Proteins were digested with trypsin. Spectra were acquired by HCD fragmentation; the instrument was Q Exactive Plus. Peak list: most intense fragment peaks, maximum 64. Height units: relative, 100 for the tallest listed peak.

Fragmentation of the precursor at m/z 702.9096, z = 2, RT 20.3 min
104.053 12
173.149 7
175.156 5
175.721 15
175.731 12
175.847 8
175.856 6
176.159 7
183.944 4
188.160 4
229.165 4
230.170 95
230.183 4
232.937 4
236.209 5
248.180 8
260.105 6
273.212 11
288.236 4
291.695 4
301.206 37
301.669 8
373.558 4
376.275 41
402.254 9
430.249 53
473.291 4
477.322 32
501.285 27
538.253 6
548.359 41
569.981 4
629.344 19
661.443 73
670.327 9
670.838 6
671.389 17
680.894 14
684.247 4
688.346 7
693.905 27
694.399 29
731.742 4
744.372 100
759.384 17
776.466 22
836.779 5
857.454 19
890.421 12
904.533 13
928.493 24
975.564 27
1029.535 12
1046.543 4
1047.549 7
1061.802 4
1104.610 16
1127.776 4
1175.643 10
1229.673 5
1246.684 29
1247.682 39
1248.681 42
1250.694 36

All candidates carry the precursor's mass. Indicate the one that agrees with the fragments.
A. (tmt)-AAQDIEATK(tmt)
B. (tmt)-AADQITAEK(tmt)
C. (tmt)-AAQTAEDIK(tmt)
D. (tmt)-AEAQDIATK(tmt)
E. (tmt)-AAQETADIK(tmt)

(tmt)-AEAQDIATK(tmt) (D). Per candidate, the matched b and y ions number 8 for A, 4 for B, 4 for C, 16 for D and 6 for E.

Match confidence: high, 99%
Peak identities: 376.275 y1 | 477.322 y2 | 548.359 y3 | 661.443 y4 | 776.466 y5 | 904.533 y6 | 975.564 y7 | 1104.610 y8 | 301.206 b1 | 430.249 b2 | 501.285 b3 | 629.344 b4 | 744.372 b5 | 857.454 b6 | 928.493 b7 | 1029.535 b8 | 273.212 a1 | 402.254 a2 | 473.291 a3 | 693.905 prec-H2O++ | 694.399 prec-NH3++ | 230.170 whole tag